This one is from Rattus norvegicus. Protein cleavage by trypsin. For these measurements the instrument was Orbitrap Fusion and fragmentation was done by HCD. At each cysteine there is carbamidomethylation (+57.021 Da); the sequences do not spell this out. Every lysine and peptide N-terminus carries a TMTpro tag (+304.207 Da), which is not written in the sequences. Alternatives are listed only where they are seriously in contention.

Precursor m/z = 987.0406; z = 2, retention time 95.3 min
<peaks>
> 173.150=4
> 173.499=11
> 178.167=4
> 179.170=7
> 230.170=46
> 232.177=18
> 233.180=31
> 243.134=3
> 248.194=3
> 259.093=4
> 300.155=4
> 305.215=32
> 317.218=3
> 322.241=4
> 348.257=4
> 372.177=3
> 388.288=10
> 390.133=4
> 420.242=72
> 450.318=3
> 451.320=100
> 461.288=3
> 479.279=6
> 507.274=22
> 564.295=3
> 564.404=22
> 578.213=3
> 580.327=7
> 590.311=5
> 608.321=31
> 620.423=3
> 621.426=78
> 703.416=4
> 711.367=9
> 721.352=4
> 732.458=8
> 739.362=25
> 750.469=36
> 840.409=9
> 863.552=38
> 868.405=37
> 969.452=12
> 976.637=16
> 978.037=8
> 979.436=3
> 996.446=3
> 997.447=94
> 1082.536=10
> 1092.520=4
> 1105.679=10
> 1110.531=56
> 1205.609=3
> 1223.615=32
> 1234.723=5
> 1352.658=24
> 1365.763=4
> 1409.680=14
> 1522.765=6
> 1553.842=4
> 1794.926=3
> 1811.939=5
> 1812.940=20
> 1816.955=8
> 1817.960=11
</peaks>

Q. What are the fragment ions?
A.
mz,ion
451.320,y1 +K
564.404,y2 +L
621.426,y3 +G
750.469,y4 +E
863.552,y5 +L
976.637,y6 +I
1105.679,y7 +E
1234.723,y8 +E
1365.763,y9 +M
1553.842,y11 +ST
420.242,b1 +D
507.274,b2 +S
608.321,b3 +T
739.362,b4 +M
868.405,b5 +E
997.447,b6 +E
1110.531,b7 +I
1223.615,b8 +L
1352.658,b9 +E
1409.680,b10 +G
1522.765,b11 +L
732.458,y4-H2O
590.311,b3-H2O
721.352,b4-H2O
979.436,b6-H2O
1092.520,b7-H2O
1205.609,b8-H2O
479.279,a2
580.327,a3
711.367,a4
840.409,a5
969.452,a6
1082.536,a7
978.037,parent-H2O++
243.134,int(EI)
259.093,int(EE)
300.155,int(LEG)
372.177,int(EEI)
390.133,int(MEE)
305.215,tag ion

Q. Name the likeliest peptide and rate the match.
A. DSTMEEILEGLK
Confidence in the match: firm, 99%
Runners-up: none in contention